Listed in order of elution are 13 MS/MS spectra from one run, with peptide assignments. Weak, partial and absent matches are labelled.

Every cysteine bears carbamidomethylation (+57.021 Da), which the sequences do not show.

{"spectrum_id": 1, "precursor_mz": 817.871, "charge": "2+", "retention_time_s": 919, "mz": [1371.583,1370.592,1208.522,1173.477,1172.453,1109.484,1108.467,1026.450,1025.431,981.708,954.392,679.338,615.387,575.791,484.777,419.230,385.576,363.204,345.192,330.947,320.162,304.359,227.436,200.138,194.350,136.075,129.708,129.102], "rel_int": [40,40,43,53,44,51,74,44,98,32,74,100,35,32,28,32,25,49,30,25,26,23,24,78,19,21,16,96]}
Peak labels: 679.338 y7+; 954.392 y9+; 1025.431 y10+; 1172.453 y11+; 200.138 b2+; 363.204 b3+; 1026.450 b9+; 1108.467 y11-CH4SO+; 1370.592 y13-CH4SO+; 345.192 b3-H2O+; 136.075 imm Y
Interpretation: AKYVM(ox)ACDAGTTSSR selected as M+1 (confident)
Modifications: oxidation on M5; Molecular formula: C65H108N20O25S2; Protein match: Glycerol kinase (glpK, E6MJW5); Residues: 2-16; Species: Pseudoramibacter alactolyticus

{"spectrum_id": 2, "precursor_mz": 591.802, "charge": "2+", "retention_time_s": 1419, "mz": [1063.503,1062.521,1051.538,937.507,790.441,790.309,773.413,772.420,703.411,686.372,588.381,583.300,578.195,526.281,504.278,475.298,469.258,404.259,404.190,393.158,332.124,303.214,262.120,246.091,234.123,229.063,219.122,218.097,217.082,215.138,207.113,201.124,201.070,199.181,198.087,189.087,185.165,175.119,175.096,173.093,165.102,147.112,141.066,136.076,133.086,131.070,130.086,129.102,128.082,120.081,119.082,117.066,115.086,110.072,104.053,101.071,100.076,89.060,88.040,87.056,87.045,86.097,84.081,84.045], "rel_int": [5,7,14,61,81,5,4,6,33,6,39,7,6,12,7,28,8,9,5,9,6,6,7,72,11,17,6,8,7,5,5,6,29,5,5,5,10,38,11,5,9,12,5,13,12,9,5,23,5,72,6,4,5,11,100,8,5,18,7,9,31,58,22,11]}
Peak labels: 175.119 y1+; 303.214 y2+; 404.259 y3+; 475.298 y4+; 588.381 y5+; 703.411 y6+; 790.441 y7+; 937.507 y8+; 469.258 y8++; 1051.538 y9+; 526.281 y9++; 246.091 b2+; 393.158 b3+; 686.372 y6-NH3+; 772.420 y7-H2O+; 773.413 y7-NH3+; 229.063 b2-NH3+; 578.195 b5-NH3+; 218.097 a2+; 173.093 internal AT; 234.123 internal NF-CO; 262.120 internal NF; 84.081 imm K-NH3; 86.097 imm L/I; 87.056 imm N; 88.040 imm D; 104.053 imm M; 120.081 imm F
Interpretation: MNFSDLATKR (confident)
Modifications: none; Molecular formula: C50H83N15O16S; Protein match: Nitroreductase family protein (HMP0721_2220, E6MJN5); Residues: 6-15; Species: Pseudoramibacter alactolyticus; Termini: one end was not made by the enzyme

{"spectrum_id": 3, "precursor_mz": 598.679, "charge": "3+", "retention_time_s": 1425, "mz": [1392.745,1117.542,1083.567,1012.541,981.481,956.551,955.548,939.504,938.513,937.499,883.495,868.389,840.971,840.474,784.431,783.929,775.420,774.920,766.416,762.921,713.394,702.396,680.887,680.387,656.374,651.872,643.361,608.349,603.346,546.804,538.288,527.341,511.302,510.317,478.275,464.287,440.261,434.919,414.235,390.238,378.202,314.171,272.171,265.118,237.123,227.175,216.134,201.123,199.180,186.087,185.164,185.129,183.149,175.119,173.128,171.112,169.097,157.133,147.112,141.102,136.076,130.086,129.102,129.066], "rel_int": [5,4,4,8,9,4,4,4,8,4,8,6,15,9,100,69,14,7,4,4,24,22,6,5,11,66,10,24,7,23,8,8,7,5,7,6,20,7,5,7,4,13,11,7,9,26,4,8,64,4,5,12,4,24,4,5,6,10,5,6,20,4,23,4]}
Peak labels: 175.119 y1+; 527.341 y4+; 955.548 y9+; 478.275 y9++; 546.804 y10++; 603.346 y11++; 651.872 y12++; 702.396 y13++; 783.929 y14++; 840.474 y15++; 227.175 b2+; 390.238 b3+; 510.317 y4-NH3+; 938.513 y9-NH3+; 538.288 y10-NH3++; 643.361 y12-NH3++; 774.920 y14-H2O++; 775.420 y14-NH3++; 199.180 a2+; 237.123 internal YT-CO; 265.118 internal YT; 378.202 internal IYT; 136.076 imm Y; 784.431 y14++ 13C; 840.971 y15++ 13C; 956.551 y9+ 13C
Interpretation: IIYTPLHGSGNIPVRR selected as M+1 (confident)
Modifications: none; Molecular formula: C81H133N25O21; Protein match: phosphoglucomutase (alpha-D-glucose-1,6-bisphosphate-dependent) (HMP0721_1750, E6MIB5); Residues: 224-239; Species: Pseudoramibacter alactolyticus

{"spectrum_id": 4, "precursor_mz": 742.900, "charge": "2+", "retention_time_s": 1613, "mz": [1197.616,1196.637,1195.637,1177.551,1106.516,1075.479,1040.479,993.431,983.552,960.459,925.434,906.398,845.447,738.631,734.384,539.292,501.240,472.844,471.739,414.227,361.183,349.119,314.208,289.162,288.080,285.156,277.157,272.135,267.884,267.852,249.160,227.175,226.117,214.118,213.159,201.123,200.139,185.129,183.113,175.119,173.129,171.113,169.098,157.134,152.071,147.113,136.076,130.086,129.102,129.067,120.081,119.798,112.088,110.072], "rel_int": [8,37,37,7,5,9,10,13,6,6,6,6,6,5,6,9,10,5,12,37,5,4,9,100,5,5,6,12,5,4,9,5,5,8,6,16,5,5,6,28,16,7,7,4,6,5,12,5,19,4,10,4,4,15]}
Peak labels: 175.119 y1+; 289.162 y2+; 501.240 y4+; 414.227 y7++; 471.739 y8++; 201.123 b2+; 314.208 b3+; 983.552 b9+; 1195.637 b11+; 272.135 y2-NH3+; 1040.479 y9-NH3+; 183.113 b2-H2O+; 173.129 a2+; 171.113 internal GI; 227.175 internal LI; 288.080 internal DDG; 112.088 imm R-NH3; 1196.637 b11+ 13C
Interpretation: SLILDDGIRPDNR selected as M+1 (confident)
Modifications: none; Molecular formula: C62H106N20O22; Protein match: Polyribonucleotide nucleotidyltransferase (pnp, E6MFH3); Residues: 303-315; Species: Pseudoramibacter alactolyticus

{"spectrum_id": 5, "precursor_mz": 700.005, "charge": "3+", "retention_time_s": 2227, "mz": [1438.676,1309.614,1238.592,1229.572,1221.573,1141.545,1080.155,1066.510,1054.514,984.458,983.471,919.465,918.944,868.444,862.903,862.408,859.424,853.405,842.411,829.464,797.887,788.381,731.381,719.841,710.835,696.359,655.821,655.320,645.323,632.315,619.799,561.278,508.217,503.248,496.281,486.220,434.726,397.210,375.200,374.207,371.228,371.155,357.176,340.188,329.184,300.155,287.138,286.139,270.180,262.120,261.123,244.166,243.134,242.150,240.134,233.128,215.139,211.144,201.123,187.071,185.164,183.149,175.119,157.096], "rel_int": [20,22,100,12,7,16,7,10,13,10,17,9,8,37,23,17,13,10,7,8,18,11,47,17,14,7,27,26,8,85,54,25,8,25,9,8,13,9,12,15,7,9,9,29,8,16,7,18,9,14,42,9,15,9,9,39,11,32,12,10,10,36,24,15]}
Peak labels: 175.119 y1+; 375.200 y3+; 561.278 y4+; 632.315 y5+; 731.381 y6+; 868.444 y7+; 434.726 y7++; 983.471 y8+; 1054.514 y9+; 1141.545 y10+; 1238.592 y11+; 619.799 y11++; 1309.614 y12+; 655.320 y12++; 1438.676 y13+; 719.841 y13++; 797.887 y15++; 862.408 y16++; 918.944 y17++; 645.323 y18+++; 261.123 b2+; 374.207 b3+; 503.248 b4+; 788.381 b7+; 859.424 b8+; 1229.572 b12+; 287.138 y2-NH3+; 1221.573 y11-NH3+; 710.835 y13-H2O++; 853.405 y16-H2O++; 233.128 a2+; 157.096 internal GV; 183.149 internal PL-CO; 187.071 internal EG; 211.144 internal PL; 215.139 internal LE-CO; 243.134 internal LE; 286.139 internal EGV; 300.155 internal LEG; 340.188 internal PLE; 357.176 internal GVEA; 371.155 internal PSAD; 397.210 internal PLEG; 508.217 internal PSADH; 655.821 y12++ 13C; 862.903 y16++ 13C
Interpretation: YPLEGVEAPSADHVAWAER selected as M+1 (confident)
Modifications: none; Molecular formula: C94H137N25O30; Protein match: Pyruvate formate-lyase-activating enzyme (pflA, E6MHQ7); Residues: 220-238; Species: Pseudoramibacter alactolyticus

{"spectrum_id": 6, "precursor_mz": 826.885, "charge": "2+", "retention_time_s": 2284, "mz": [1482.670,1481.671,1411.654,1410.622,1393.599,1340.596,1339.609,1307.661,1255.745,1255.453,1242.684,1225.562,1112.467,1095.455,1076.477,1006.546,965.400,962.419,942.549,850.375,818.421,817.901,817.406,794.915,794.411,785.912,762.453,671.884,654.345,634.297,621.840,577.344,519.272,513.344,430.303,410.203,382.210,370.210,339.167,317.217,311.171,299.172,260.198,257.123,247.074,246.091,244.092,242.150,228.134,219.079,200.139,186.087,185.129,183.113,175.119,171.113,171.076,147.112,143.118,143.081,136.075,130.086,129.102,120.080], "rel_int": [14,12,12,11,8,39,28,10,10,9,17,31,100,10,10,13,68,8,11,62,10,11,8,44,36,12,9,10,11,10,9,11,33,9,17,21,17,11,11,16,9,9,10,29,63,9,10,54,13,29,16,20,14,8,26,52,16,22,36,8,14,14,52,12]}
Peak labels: 175.119 y1+; 519.272 y4+; 634.297 y5+; 850.375 y7+; 965.400 y8+; 1112.467 y9+; 1225.562 y10+; 1339.609 y11+; 1410.622 y12+; 1481.671 y13+; 171.113 b2+; 242.150 b3+; 1393.599 y12-NH3+; 410.203 b5-NH3+; 143.118 a2+; 143.081 internal AA; 186.087 internal AN; 200.139 internal NL-CO; 228.134 internal NL; 246.091 internal NM; 257.123 internal AAN; 299.172 internal ANL; 370.210 internal AANL; 120.080 imm F; 1482.670 y13+ 13C
Interpretation: AVAANLFDSEDNMVR selected as M+1 (possible) / AVAAN(deam)LFDSEDNMVR (possible)
A deamidated peptide is hard to tell from a heavier isotope of the unmodified one.
Protein match: Chaperone protein ClpB (clpB, E6MFS1); Residues: 625-639; Species: Pseudoramibacter alactolyticus

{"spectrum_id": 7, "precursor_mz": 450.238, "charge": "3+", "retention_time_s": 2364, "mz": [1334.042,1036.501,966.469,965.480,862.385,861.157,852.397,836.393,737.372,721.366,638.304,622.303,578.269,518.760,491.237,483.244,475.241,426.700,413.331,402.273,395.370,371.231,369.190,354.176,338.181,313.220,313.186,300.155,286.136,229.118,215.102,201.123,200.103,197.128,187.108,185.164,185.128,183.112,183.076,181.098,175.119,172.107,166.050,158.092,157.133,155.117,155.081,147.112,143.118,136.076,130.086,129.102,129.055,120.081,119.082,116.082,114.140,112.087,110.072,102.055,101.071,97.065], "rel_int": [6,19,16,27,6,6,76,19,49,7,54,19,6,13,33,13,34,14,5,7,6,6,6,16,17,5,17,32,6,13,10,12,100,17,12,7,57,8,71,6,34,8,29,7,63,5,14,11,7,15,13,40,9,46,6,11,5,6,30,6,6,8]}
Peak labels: 175.119 y1+; 338.181 y2+; 491.237 y3+; 638.304 y4+; 737.372 y5+; 369.190 y5++; 852.397 y6+; 426.700 y6++; 965.480 y7+; 483.244 y7++; 518.760 y8++; 200.103 b2+; 313.186 b3+; 158.092 y1-NH3+; 183.076 b2-NH3+; 172.107 a2+; 157.133 internal LA-CO; 185.128 internal LA; 187.108 internal DV-CO; 201.123 internal LD-CO; 215.102 internal DV; 229.118 internal LD; 300.155 internal ALD; 101.071 imm Q; 110.072 imm H; 112.087 imm R-NH3; 120.081 imm F; 136.076 imm Y
Interpretation: AQLALDVFH(ox)YR (likely)

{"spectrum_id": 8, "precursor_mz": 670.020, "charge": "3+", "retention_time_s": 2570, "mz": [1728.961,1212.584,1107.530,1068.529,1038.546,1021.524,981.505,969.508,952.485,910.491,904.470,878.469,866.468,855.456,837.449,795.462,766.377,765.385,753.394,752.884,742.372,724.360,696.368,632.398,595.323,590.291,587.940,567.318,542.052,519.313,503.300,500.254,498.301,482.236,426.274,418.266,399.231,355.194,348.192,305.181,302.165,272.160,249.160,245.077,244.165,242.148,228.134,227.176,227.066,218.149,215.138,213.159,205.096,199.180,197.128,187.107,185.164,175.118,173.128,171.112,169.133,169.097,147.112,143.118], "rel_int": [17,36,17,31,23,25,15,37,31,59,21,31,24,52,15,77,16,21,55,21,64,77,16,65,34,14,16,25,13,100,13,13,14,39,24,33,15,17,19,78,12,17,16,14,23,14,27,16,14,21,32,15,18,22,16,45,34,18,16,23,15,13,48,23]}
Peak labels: 147.112 y1+; 218.149 y2+; 305.181 y3+; 418.266 y4+; 519.313 y5+; 632.398 y6+; 795.462 y7+; 910.491 y8+; 1038.546 y9+; 245.077 b2+; 742.372 b6+; 855.456 b7+; 969.508 b8+; 1212.584 b10+; 1021.524 y9-NH3+; 227.066 b2-H2O+; 482.236 b4-H2O+; 595.323 b5-H2O+; 724.360 b6-H2O+; 837.449 b7-H2O+; 197.128 internal LT-H2O; 215.138 internal LT; 228.134 internal LN; 272.160 internal ISA; 498.301 internal VRIE
Interpretation: EDVRIELNQDYLTISAK selected as M+1 (confident)
Modifications: none; Molecular formula: C87H143N23O31; Protein match: Hsp20/alpha crystallin family protein (HMP0721_1947, E6MIW2); Residues: 57-73; Species: Pseudoramibacter alactolyticus

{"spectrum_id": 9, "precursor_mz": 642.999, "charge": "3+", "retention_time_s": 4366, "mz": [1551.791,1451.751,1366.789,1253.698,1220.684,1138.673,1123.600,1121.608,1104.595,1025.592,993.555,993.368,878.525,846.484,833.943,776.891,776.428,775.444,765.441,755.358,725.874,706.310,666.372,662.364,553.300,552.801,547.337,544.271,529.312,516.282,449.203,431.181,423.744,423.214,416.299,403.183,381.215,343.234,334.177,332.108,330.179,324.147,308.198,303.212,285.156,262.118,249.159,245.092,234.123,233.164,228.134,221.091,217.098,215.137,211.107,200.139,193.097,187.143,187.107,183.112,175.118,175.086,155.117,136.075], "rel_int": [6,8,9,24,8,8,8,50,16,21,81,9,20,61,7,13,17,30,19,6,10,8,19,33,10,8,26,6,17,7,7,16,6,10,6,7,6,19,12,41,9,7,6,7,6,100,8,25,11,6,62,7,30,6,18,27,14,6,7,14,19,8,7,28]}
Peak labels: 175.118 y1+; 303.212 y2+; 416.299 y3+; 547.337 y4+; 662.364 y5+; 775.444 y6+; 846.484 y7+; 423.744 y7++; 993.555 y8+; 1121.608 y9+; 1220.684 y10+; 725.874 y12++; 1551.791 y13+; 262.118 b2+; 706.310 b6+; 200.139 y3-NH3++; 1104.595 y9-NH3+; 552.801 y9-NH3++; 245.092 b2-NH3+; 234.123 a2+; 187.143 internal IT-CO; 215.137 internal IT; 228.134 internal NI; 332.108 internal TDD; 553.300 y9-NH3++ 13C
Interpretation: FNITDDVQFALDMLKR selected as M+1 (confident)
Modifications: none; Molecular formula: C86H136N22O26S; Protein match: alanine transaminase (HMP0721_0056, E6MDH4); Residues: 343-358; Species: Pseudoramibacter alactolyticus

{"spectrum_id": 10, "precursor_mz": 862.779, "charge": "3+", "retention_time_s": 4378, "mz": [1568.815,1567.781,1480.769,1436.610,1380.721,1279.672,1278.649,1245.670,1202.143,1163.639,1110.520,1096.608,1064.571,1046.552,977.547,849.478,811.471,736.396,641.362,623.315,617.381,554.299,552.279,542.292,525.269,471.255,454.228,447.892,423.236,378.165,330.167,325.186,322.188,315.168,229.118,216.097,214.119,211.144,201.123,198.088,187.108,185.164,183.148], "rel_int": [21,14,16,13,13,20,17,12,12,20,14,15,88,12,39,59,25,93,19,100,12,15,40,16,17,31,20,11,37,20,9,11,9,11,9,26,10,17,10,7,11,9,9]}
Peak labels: 322.188 y2+; 423.236 y3+; 552.279 y4+; 623.315 y5+; 736.396 y6+; 849.478 y7+; 977.547 y8+; 1064.571 y9+; 1163.639 y10+; 1278.649 y11+; 1480.769 y13+; 1567.781 y14+; 471.255 b5+; 542.292 b6+; 641.362 b7+; 1046.552 y9-H2O+; 454.228 b5-NH3+; 525.269 b6-NH3+; 187.108 internal VS; 198.088 internal TN-H2O; 201.123 internal VT; 214.119 internal NV; 216.097 internal TN; 315.168 internal VTN; 378.165 internal VYD
Interpretation: GVTNVAVYDVSTTDVSQLIAETFR selected as M+1 (confident)
Modifications: none; Molecular formula: C113H181N29O40; Protein match: Metallo-beta-lactamase domain protein (HMP0721_1890, E6MIQ5); Residues: 284-307; Species: Pseudoramibacter alactolyticus

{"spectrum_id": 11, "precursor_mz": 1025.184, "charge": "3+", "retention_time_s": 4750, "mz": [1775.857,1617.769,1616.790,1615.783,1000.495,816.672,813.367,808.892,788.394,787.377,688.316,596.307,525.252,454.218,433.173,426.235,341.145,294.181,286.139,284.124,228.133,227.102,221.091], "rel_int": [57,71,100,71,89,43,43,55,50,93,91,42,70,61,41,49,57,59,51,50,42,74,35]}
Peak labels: 294.181 y2+; 454.218 y3+; 525.252 y4+; 688.316 y5+; 787.377 y6+; 1000.495 y8+; 1615.783 y13+; 228.133 b2+; 227.102 internal PE; 284.124 internal PDA; 341.145 internal PDAG; 1616.790 y13+ 13C
Interpretation: NIPDAGIAAYAGIAGTPEFLENVVYACFK selected as M+2 (probable)
Modifications: only the fixed ones; Molecular formula: C141H211N33O42S; Protein match: Aminotransferase, class I/II (HMP0721_0559, E6MEX6); Residues: 69-97; Species: Pseudoramibacter alactolyticus

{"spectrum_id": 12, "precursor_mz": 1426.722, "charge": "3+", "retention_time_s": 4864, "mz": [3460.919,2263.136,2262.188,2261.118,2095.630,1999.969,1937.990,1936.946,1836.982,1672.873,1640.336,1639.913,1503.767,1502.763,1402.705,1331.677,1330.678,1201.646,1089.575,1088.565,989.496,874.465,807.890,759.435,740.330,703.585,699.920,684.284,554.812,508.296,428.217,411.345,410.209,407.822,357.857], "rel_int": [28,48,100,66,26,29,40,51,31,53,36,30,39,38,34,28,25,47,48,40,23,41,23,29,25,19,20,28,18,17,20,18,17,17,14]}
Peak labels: 759.435 y6+; 874.465 y7+; 989.496 y8+; 1088.565 y9+; 1201.646 y10+; 1330.678 y11+; 1502.763 y13+; 1672.873 y15+; 2262.188 y20+; 428.217 b4+; 1331.677 b26++; 410.209 b4-H2O+; 684.284 b7-NH3+; 1089.575 y9+ 13C; 1503.767 y13+ 13C
Interpretation: QAIDGDTAQVGPELAEHLGLPQ(deam)VTYGLTAEIVDDEIQITR selected as M+1 (possible) / QAIDGDTAQ(deam)VGPELAEHLGLPQVTYGLTAEIVDDEIQITR selected as M+1 (unlikely) / QAIDGDTAQVGPELAEHLGLPQVTYGLTAEIVDDEIQITR selected as M+2 (unlikely)
A deamidated peptide is hard to tell from a heavier isotope of the unmodified one.
Protein match: Electron transfer flavoprotein small subunit (etfB, E6MI06); Residues: 124-163; Species: Pseudoramibacter alactolyticus

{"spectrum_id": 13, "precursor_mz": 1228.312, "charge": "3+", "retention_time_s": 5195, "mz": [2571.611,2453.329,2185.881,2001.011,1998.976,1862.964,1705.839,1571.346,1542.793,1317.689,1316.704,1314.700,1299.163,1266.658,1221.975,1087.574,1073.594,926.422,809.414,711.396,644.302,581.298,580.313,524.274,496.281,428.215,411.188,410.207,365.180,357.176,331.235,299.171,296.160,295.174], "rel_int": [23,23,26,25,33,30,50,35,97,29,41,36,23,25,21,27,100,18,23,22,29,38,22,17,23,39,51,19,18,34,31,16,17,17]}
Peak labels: 331.235 y3+; 1073.594 y10+; 1316.704 y12+; 1542.793 y14+; 1705.839 y15+; 1998.976 y18+; 428.215 b4+; 711.396 b7+; 295.174 b3-H2O+; 296.160 b3-NH3+; 410.207 b4-H2O+; 411.188 b4-NH3+; 524.274 b5-NH3+; 580.313 b6-H2O+; 581.298 b6-NH3+; 809.414 b8-NH3+; 1221.975 prec-NH3+++; 299.171 internal AGIG; 357.176 internal ADLG; 644.302 internal PGLNFD
Interpretation: QIADLGIDFLAAGIGNIHGVYPEGWPGLNFDVLAK selected as M+2 (possible)

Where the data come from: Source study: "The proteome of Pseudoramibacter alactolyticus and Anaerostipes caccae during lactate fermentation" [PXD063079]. Species in the dataset: Anaerostipes caccae and Pseudoramibacter alactolyticus. Recorded for this sample: material: cells; time: mid-exponential phase. Peptides were produced with trypsin as the protease. Note that the data were acquired on Q Exactive with HCD fragmentation.